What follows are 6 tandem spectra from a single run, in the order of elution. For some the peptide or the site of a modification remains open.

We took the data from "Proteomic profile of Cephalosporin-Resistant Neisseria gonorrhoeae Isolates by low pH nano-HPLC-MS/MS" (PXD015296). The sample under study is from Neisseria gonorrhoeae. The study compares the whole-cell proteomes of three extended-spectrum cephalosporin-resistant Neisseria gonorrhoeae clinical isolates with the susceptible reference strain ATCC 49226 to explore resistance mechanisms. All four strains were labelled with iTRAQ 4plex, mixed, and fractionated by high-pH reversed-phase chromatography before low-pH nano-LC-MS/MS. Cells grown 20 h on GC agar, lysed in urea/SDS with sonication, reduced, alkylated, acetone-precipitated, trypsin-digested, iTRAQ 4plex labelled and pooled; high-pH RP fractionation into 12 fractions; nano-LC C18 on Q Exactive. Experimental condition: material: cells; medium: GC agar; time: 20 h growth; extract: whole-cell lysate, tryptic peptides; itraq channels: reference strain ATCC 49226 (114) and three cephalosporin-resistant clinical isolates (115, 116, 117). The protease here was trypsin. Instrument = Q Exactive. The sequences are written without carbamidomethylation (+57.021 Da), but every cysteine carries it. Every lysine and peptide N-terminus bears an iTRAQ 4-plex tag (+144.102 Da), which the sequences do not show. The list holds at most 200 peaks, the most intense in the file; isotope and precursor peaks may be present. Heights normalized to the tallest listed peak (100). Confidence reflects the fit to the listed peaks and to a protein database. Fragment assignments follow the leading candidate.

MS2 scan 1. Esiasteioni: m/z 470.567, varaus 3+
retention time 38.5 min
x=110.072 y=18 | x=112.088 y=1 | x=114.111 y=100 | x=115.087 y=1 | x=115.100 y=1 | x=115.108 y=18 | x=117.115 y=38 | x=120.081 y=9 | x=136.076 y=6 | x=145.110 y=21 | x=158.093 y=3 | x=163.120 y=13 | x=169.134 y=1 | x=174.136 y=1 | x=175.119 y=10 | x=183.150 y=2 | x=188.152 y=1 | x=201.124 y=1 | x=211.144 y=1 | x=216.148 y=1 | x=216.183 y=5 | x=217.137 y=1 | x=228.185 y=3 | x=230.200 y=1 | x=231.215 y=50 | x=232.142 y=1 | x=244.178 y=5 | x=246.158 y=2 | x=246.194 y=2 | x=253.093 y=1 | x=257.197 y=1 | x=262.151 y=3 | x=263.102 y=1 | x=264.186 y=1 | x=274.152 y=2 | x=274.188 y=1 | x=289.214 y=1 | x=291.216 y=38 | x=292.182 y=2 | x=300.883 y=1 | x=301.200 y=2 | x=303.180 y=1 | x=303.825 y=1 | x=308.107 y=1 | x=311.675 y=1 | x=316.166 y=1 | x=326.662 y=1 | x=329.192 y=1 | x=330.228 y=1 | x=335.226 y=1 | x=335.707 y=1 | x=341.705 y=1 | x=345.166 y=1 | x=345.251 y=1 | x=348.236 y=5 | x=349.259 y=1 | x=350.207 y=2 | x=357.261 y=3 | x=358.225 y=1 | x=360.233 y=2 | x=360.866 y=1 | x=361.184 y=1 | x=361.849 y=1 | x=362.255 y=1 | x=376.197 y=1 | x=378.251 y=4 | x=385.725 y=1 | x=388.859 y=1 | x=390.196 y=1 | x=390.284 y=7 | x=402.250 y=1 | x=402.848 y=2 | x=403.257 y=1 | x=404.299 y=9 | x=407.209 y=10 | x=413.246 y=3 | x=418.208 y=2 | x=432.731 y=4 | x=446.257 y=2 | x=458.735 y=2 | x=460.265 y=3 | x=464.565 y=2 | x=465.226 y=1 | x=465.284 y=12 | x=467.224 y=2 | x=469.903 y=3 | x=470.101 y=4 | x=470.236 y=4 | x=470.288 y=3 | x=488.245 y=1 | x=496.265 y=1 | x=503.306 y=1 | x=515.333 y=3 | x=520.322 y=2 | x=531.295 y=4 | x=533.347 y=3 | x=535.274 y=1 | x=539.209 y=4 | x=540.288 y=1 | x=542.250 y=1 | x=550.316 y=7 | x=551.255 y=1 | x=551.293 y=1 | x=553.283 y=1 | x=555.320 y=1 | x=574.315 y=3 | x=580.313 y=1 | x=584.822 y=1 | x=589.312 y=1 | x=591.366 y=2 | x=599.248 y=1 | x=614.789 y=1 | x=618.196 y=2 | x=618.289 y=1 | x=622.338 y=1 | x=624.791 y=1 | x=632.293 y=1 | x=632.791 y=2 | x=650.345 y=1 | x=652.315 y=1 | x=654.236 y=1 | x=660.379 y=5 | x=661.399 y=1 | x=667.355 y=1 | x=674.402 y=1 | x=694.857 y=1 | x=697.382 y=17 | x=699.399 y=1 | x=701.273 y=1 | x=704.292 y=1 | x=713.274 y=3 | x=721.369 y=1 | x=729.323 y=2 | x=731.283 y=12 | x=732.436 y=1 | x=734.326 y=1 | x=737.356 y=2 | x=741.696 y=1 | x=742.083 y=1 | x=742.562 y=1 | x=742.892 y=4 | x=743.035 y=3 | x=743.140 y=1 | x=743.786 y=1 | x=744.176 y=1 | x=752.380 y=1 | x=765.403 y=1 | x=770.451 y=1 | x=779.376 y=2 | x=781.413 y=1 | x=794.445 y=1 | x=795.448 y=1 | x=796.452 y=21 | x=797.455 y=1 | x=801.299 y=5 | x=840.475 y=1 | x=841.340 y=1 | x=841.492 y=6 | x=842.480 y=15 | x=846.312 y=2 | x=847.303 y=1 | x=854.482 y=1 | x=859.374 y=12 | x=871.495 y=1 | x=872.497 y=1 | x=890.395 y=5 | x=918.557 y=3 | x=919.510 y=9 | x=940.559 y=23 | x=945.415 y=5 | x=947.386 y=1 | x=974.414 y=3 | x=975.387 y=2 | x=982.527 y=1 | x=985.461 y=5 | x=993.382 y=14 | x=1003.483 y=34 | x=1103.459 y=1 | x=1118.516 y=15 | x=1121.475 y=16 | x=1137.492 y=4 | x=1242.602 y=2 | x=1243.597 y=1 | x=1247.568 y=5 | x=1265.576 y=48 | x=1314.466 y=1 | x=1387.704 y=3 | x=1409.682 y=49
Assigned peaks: 291.216 y1; 378.251 y2; 465.284 y3; 345.166 y5++; 890.395 y7; 1003.483 y8; 1118.516 y9; 292.182 b1; 407.209 b2; 721.369 b5; 945.415 b7; 274.188 y1-NH3; 360.233 y2-H2O; 551.255 y9-NH3++; 589.312 b4-H2O; 264.186 a1; 464.565 precursor-H2O+++; 1409.682 precursor; 120.081 imm F; 145.110 tag ion; 114.111 tag reporter; 115.108 tag reporter; 117.115 tag reporter
Call: FDLSNSDSSK plus a sodium ion in place of a proton (+21.982 Da), site not determined
Probability: 90%
Alternatives: none in contention

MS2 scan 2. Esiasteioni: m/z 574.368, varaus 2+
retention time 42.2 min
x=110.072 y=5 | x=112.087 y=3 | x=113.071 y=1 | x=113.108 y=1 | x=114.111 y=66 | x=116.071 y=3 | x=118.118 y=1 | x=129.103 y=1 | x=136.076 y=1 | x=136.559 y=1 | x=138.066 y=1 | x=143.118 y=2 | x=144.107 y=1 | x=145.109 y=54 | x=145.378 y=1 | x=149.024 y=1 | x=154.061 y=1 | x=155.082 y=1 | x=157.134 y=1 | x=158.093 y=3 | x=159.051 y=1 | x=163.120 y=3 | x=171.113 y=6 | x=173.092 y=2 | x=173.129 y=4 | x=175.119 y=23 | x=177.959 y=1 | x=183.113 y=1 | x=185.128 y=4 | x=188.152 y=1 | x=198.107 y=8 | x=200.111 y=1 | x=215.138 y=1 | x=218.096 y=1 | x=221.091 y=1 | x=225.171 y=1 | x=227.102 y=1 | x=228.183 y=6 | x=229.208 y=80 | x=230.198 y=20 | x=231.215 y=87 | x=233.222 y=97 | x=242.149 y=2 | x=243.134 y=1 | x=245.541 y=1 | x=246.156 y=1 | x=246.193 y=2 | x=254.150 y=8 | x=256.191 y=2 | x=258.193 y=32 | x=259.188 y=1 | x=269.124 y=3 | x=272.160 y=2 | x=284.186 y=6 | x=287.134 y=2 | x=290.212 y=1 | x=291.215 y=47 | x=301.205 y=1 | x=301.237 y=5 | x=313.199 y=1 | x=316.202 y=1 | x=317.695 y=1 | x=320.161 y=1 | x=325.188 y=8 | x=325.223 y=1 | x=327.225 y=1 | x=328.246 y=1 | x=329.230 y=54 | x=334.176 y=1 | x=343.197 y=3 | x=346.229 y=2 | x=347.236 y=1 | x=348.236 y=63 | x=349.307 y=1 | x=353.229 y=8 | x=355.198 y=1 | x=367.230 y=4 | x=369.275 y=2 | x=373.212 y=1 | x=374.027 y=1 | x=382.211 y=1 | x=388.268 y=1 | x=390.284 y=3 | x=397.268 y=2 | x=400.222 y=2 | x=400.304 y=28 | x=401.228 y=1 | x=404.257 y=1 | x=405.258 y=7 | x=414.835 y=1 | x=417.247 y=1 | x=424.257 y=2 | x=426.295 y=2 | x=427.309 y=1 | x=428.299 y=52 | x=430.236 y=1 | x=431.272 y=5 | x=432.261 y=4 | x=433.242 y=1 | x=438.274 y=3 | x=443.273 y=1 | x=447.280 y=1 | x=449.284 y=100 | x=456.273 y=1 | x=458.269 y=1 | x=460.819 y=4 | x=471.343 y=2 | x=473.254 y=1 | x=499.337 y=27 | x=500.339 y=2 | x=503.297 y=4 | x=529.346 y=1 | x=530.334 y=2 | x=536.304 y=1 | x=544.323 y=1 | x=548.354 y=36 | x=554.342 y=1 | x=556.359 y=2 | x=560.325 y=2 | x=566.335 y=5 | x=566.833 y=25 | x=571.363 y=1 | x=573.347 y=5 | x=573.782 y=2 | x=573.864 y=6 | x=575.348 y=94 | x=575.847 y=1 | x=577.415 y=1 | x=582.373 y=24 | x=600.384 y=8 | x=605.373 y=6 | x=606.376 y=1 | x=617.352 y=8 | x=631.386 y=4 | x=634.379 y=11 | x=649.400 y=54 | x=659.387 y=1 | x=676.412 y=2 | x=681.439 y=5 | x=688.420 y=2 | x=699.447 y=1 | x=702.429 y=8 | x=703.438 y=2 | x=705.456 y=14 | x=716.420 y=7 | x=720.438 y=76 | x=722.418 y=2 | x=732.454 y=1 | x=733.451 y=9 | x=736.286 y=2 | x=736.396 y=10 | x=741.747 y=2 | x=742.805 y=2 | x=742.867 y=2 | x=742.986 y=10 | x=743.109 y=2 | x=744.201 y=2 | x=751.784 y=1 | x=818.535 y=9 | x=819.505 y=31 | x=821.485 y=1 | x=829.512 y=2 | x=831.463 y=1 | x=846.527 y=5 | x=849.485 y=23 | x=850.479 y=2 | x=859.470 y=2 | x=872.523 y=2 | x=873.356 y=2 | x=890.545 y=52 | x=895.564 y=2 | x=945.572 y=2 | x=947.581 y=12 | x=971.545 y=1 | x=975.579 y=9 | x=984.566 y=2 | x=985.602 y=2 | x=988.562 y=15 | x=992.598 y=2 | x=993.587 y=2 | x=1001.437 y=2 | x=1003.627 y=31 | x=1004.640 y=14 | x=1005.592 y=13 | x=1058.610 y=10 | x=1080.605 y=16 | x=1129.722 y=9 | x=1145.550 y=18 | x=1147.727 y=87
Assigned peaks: 291.215 y1; 348.236 y2; 449.284 y3; 548.354 y4; 649.400 y5; 720.438 y6; 819.505 y7; 890.545 y8; 258.193 b1; 329.230 b2; 428.299 b3; 499.337 b4; 600.384 b5; 699.447 b6; 431.272 y3-H2O; 432.261 y3-NH3; 631.386 y5-H2O; 316.202 y5-H2O++; 702.429 y6-H2O; 582.373 b5-H2O; 681.439 b6-H2O; 230.198 a1; 301.237 a2; 400.304 a3; 471.343 a4; 1147.727 precursor; 143.118 AV-CO internal; 155.082 AT-H2O internal; 171.113 AV internal; 173.092 AT internal; 242.149 AVA internal; 254.150 VAT-H2O internal; 272.160 VAT internal; 343.197 AVAT internal; 373.212 ATVT internal; 145.109 tag ion; 114.111 tag reporter; 500.339 b4 isotope; 703.438 y6-H2O isotope
Call: LAVATVTGK
Probability: 99%
Alternatives: none in contention

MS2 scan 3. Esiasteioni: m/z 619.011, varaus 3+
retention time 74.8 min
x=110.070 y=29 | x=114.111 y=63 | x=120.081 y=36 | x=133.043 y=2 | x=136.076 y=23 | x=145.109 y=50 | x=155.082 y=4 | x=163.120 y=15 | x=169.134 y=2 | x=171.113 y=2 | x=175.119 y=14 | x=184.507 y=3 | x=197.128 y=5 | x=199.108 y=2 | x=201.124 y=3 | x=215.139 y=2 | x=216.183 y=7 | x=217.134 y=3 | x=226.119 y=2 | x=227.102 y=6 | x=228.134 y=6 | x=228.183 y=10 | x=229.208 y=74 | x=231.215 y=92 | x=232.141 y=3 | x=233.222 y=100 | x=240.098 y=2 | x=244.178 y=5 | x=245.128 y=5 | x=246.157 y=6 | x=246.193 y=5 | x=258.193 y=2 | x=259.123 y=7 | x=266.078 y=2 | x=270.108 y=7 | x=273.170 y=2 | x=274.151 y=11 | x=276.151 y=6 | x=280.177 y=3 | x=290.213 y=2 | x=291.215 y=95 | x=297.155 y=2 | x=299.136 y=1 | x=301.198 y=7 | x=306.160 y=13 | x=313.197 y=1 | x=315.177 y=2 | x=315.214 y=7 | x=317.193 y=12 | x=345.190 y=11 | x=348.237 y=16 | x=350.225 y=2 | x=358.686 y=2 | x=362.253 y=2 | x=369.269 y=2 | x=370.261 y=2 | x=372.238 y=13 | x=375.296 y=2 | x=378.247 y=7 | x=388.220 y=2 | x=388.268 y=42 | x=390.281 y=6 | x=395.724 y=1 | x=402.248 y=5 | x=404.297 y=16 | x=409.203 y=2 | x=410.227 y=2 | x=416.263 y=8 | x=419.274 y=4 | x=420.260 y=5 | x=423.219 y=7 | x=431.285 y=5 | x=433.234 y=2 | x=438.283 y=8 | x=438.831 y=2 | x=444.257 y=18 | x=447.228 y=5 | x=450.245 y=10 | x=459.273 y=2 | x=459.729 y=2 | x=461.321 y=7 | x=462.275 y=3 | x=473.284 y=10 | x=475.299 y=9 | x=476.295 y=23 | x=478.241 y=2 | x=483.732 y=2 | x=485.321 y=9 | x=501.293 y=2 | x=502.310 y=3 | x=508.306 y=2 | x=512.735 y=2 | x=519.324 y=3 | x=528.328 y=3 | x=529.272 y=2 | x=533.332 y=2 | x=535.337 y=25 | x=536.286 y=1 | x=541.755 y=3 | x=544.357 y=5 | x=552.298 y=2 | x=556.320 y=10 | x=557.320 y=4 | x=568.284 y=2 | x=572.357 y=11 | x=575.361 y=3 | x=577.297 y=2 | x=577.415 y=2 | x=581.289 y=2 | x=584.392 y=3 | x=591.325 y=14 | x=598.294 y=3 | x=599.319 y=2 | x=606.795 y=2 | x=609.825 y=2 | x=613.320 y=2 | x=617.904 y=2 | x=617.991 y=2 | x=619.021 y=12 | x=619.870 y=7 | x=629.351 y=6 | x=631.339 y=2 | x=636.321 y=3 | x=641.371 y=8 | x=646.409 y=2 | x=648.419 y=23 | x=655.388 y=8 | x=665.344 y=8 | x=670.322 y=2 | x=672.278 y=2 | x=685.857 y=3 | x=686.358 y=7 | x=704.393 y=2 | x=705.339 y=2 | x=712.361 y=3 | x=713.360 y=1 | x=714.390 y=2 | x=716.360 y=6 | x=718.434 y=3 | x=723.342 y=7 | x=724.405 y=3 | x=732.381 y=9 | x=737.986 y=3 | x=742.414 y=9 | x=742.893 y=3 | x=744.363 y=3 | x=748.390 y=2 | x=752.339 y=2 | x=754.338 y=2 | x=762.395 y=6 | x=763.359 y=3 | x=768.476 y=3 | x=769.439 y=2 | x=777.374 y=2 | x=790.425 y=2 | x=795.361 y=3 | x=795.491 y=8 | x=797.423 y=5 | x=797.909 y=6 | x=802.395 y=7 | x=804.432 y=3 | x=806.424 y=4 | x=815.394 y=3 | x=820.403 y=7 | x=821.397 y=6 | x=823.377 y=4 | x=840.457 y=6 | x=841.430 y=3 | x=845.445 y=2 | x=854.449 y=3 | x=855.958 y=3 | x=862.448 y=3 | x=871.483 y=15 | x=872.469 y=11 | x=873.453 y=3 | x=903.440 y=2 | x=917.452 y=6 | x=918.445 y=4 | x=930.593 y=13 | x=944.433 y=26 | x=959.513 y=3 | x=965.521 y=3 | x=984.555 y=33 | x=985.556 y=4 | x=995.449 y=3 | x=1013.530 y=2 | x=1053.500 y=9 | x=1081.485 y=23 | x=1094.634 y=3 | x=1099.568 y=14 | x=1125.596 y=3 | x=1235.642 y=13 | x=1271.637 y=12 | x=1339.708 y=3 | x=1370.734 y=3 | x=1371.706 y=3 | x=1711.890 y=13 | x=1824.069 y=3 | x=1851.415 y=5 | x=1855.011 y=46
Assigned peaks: no assignments
Call: none found

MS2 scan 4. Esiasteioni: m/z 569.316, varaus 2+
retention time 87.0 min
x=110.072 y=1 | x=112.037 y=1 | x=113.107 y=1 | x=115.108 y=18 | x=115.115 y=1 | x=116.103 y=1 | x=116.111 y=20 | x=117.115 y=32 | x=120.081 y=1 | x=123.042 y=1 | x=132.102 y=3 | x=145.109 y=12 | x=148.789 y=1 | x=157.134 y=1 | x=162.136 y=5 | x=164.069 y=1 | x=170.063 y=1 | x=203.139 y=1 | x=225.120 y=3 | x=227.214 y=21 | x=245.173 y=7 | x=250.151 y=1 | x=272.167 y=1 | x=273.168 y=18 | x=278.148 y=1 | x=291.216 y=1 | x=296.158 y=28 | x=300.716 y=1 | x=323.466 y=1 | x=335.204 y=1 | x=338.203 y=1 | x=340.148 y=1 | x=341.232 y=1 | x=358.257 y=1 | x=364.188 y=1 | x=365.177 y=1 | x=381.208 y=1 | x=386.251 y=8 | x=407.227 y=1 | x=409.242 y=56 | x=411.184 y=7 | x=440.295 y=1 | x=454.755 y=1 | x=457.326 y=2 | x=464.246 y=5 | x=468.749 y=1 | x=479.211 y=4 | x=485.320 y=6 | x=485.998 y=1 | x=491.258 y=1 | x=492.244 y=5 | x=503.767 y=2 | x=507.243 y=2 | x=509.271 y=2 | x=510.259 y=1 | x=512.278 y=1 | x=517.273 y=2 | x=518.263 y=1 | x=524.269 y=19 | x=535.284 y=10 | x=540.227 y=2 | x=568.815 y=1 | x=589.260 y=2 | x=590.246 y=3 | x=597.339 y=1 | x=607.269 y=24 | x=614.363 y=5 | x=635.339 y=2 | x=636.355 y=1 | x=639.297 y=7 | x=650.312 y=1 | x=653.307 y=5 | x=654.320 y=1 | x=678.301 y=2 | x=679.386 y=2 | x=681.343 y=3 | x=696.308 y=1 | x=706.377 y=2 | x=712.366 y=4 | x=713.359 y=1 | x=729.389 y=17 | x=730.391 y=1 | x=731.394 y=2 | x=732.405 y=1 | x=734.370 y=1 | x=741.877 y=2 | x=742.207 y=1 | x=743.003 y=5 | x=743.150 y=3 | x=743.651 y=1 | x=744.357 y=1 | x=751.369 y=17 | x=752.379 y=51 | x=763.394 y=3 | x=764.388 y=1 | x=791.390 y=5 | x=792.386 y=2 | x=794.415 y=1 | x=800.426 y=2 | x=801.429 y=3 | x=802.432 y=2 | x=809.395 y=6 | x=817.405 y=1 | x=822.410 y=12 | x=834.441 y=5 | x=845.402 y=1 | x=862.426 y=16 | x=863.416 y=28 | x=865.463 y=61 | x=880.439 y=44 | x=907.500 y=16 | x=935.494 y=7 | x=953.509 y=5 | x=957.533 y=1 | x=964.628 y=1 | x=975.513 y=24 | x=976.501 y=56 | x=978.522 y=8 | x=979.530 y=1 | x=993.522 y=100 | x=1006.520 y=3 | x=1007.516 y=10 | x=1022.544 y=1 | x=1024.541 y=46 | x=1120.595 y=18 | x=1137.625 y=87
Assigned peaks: 132.102 y1; 203.139 y2; 524.269 y5; 653.307 y6; 752.379 y7; 865.463 y8; 273.168 b1; 386.251 b2; 485.320 b3; 614.363 b4; 751.369 b5; 822.410 b6; 935.494 b7; 734.370 y7-H2O; 597.339 b4-NH3; 245.173 a1; 358.257 a2; 457.326 a3; 794.415 a6; 907.500 a7; 1137.625 precursor; 479.211 LVED(+21.98) internal; 145.109 tag ion; 115.108 tag reporter; 115.115 tag reporter; 116.103 tag reporter; 116.111 tag reporter; 117.115 tag reporter
Call: QLVEDALAL with a sodium ion in place of a proton (+21.982 Da); the site is not settled
Probability: 90%
Alternatives: none in contention

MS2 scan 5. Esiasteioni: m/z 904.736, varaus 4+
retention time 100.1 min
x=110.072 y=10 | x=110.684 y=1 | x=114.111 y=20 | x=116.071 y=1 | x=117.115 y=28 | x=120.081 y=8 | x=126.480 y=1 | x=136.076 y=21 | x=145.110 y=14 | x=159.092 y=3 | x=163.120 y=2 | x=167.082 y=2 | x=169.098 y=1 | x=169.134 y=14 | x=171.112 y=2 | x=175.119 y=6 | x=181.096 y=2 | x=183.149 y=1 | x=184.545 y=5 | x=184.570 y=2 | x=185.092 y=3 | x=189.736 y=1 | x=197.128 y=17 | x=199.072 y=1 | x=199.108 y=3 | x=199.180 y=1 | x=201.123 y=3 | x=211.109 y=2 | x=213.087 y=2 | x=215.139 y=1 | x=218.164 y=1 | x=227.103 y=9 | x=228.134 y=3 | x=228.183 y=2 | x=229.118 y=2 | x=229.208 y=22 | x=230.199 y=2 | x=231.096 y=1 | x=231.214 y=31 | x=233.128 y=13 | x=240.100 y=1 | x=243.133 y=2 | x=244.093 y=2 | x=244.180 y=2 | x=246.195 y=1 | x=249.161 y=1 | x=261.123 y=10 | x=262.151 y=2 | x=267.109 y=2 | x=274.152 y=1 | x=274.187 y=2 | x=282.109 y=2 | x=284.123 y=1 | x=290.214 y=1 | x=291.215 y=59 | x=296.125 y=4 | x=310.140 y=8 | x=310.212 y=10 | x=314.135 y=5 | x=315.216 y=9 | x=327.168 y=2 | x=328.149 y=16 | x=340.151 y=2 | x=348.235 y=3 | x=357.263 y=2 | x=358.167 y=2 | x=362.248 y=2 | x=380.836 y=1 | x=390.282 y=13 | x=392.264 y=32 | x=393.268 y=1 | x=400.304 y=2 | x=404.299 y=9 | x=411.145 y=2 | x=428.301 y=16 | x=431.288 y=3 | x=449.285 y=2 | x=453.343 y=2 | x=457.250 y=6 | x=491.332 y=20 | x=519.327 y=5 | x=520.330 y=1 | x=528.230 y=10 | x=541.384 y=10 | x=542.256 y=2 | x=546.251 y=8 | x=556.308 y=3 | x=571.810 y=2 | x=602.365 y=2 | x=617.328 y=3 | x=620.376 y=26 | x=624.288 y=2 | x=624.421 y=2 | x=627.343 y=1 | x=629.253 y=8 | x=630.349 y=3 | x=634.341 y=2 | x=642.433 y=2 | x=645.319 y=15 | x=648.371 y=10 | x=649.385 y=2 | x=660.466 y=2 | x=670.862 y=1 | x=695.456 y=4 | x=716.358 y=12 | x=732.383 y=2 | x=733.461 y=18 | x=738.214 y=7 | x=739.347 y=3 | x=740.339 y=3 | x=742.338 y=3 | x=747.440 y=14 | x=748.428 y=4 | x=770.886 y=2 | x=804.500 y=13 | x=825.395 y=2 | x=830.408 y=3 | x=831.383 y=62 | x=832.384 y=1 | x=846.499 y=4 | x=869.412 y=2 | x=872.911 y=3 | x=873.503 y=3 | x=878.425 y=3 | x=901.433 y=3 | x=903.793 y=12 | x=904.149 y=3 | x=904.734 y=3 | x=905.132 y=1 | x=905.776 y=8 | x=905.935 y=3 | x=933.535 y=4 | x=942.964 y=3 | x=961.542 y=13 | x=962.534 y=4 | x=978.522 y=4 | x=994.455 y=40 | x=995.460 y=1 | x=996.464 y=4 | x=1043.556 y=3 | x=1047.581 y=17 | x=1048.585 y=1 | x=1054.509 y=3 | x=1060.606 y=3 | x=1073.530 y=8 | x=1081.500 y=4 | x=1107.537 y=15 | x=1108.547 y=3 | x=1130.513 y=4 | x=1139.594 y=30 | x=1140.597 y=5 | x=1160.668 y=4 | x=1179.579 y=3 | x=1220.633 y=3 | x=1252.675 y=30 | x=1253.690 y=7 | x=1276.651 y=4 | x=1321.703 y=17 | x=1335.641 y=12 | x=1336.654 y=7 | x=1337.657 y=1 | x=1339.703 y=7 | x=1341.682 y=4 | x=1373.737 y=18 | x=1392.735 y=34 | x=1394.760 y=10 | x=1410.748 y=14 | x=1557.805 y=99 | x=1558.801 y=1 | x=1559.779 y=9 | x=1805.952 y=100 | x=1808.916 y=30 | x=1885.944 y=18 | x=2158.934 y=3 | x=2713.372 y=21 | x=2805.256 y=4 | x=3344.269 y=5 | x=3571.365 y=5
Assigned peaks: 291.215 y1; 392.264 y2; 491.332 y3; 620.376 y4; 733.461 y5; 804.500 y6; 933.535 y7; 1047.581 y8; 1160.668 y9; 315.216 b2; 428.301 b3; 541.384 b4; 642.433 b5; 873.503 b7; 1139.594 b9; 1252.675 b10; 1339.703 b11; 1410.748 b12; 1557.805 b13; 942.964 b16++; 274.187 y1-NH3; 602.365 y4-H2O; 624.421 b5-H2O; 695.456 b6-H2O; 1321.703 b11-H2O; 1392.735 b12-H2O; 400.304 a3; 310.140 PET-H2O internal; 310.212 PVI internal; 328.149 PET internal; 110.072 imm H; 136.076 imm Y; 145.110 tag ion; 114.111 tag reporter; 117.115 tag reporter; 393.268 y2 isotope; 1048.585 y8 isotope; 1140.597 b9 isotope; 1558.801 b13 isotope
Call: AVLLTACHELSAM(+15.99)PETPYPVIINEAIEVTK picked at isotope +2
Probability: 99%
Alternatives: none in contention

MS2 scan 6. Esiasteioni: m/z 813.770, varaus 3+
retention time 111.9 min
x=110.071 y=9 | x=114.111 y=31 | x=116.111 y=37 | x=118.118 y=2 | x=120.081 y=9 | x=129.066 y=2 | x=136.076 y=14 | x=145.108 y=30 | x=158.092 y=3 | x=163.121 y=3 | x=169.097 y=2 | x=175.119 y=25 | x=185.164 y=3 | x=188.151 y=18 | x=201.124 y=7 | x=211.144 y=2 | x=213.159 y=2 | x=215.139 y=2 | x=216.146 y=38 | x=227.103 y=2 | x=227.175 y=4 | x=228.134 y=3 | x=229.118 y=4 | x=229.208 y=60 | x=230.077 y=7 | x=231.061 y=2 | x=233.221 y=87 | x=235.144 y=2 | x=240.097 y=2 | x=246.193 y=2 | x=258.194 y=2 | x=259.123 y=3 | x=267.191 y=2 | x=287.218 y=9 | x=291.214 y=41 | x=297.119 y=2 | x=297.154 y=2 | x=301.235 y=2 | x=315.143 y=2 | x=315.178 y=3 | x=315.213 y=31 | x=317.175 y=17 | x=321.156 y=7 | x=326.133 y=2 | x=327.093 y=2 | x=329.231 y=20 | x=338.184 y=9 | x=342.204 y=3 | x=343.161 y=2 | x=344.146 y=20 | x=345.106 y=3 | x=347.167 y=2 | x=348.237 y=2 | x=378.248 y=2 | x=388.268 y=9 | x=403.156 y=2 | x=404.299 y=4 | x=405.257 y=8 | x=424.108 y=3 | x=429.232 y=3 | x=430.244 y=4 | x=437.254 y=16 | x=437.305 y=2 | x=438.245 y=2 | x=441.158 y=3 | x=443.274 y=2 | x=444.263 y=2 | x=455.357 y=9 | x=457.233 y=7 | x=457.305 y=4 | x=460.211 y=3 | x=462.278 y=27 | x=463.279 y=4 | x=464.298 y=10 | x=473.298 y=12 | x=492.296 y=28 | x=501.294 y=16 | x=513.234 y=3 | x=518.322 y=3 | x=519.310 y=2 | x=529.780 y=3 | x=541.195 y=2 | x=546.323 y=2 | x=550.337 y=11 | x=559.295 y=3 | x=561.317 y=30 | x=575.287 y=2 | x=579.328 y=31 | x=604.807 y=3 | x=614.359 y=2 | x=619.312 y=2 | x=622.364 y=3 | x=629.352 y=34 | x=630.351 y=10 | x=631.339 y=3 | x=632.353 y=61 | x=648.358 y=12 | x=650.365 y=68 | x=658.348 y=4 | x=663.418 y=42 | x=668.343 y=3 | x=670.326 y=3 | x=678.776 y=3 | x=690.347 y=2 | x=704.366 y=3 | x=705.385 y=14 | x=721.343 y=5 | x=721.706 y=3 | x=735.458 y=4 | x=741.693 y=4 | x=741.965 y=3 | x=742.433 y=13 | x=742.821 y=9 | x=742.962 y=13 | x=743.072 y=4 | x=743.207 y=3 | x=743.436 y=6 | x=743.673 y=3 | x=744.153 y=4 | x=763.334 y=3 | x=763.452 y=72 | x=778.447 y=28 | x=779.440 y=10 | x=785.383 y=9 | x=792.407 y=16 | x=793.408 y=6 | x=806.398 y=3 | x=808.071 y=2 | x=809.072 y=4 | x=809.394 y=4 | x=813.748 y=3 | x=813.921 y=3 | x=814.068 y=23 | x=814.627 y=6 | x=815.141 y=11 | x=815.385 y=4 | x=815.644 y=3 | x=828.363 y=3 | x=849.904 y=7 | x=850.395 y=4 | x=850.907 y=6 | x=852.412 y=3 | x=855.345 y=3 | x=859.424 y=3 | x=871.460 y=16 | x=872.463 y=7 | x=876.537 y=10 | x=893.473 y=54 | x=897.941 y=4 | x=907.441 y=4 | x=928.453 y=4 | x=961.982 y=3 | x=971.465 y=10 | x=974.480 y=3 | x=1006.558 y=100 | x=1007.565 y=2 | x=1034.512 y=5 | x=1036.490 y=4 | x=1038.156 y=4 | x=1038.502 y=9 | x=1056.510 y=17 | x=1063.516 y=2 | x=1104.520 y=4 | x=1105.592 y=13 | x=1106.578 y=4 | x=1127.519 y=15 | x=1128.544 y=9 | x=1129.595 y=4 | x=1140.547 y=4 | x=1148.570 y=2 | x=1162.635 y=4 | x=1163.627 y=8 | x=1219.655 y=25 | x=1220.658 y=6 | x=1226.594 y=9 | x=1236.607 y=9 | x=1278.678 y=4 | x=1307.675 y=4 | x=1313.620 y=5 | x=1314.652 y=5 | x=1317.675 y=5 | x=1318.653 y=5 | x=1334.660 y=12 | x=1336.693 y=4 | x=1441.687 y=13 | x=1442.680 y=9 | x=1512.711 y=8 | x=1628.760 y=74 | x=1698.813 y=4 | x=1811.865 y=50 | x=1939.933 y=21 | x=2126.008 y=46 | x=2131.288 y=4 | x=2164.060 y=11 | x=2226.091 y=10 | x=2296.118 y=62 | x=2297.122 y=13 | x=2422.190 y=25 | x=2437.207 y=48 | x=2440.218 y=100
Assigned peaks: 175.119 y1; 338.184 y2; 437.254 y3; 550.337 y4; 663.418 y5; 778.447 y6; 893.473 y7; 1006.558 y8; 1162.635 y10; 1219.655 y11; 216.146 b1; 329.231 b2; 492.296 b3; 579.328 b4; 650.365 b5; 763.452 b6; 876.537 b7; 1105.592 b9; 1334.660 b12; 158.092 y1-NH3; 321.156 y2-NH3; 1317.675 y12-NH3; 561.317 b4-H2O; 632.353 b5-H2O; 188.151 a1; 301.235 a2; 464.298 a3; 735.458 a6; 230.077 N(+0.98)GG internal; 342.204 DLI internal; 343.161 LND internal; 344.146 IDD internal; 345.106 NDN(+0.98) internal; 457.233 IDDL internal; 136.076 imm Y; 145.108 tag ion; 114.111 tag reporter; 116.111 tag reporter; 1007.565 y8 isotope; 1220.658 y11 isotope
Call: ALYSALLNDN(+0.98)GGVIDDLIVYR
Probability: 90%
Alternatives: none in contention